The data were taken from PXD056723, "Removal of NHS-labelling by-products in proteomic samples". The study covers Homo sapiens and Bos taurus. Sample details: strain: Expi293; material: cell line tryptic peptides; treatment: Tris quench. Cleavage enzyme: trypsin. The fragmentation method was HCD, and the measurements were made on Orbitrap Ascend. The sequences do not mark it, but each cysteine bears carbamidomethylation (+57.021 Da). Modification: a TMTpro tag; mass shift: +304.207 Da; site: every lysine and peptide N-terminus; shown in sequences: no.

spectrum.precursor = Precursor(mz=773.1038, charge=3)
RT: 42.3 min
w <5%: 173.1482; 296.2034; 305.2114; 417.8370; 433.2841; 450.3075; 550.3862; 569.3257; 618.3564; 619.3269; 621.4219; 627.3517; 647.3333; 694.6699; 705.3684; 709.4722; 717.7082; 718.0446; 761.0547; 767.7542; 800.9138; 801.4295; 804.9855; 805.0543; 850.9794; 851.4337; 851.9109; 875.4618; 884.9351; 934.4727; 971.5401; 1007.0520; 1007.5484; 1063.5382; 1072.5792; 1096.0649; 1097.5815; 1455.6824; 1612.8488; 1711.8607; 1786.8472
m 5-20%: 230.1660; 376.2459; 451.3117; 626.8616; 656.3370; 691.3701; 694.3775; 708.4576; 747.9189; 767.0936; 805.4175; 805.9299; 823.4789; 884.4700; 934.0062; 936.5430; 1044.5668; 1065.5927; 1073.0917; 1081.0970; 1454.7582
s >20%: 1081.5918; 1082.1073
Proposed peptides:
1. AGNASKDEIDSAVK (99%)
Chemical formula: C81[13C]21H172N20[15N]6O33 | Theoretical neutral mass: 2316.3107 Da | Precursor mass error: -9.1 ppm | Intensity explained: 25% | Bond coverage: 9 of 13 | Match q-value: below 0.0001 | Residues the ladder does not order: G2-A4, S5-D7
Matched peaks:
y1 451.3117
b7++ 626.8616
y4 708.4576
parent-H2O+++ 767.0936
b8++ 691.3701
b9++ 747.9189
b13++ 934.0062
b12++ 884.4700
y5 823.4789
y7 1065.5927
b1 376.2459
whole tag 305.2114
y2 550.3862
y13++ 971.5401
b12-H2O++ 875.4618
y3 621.4219
b4 618.3564